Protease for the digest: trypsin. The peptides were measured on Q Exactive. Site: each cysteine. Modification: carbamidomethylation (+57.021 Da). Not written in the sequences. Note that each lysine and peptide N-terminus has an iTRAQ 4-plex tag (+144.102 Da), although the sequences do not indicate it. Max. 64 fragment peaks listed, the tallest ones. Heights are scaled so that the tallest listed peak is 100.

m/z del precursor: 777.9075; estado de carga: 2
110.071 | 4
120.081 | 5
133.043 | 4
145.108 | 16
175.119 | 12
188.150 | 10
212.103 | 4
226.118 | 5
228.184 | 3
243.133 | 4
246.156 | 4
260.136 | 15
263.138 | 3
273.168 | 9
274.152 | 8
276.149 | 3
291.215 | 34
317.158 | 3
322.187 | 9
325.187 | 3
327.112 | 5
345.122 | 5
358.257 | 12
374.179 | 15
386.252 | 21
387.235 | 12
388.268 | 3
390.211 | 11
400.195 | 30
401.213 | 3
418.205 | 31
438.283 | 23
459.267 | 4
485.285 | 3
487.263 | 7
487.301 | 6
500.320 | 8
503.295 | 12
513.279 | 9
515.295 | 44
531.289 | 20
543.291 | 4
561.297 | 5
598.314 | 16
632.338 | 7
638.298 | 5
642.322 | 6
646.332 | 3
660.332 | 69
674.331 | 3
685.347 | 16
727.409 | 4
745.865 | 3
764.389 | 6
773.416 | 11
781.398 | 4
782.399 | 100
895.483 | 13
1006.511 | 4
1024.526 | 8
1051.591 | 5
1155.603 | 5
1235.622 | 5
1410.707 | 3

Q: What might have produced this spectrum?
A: DGTIEIPSCFK 0.99

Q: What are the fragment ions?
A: Imm-F (120.081); Imm-C(cam) (133.043); whole tag (145.108); internal IE (243.133); b_1 (260.136); y_1 (291.215); b_2 (317.158); internal PSC-H2O (327.112); internal PSC (345.122); a_3 (390.211); b_3-H2O (400.195); b_3 (418.205); y_2 (438.283); a_4 (503.295); b_4-H2O (513.279); b_4 (531.289); y_3 (598.314); a_5 (632.338); b_5-H2O (642.322); b_5 (660.332); y_4 (685.347); y_5-H2O (764.389); b_6 (773.416); y_5 (782.399); y_6 (895.483); y_7-H2O (1006.511); y_7 (1024.526)

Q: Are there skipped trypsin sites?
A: The peptide contains none.

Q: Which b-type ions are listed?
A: b1, b2, b3, b4, b5 and b6.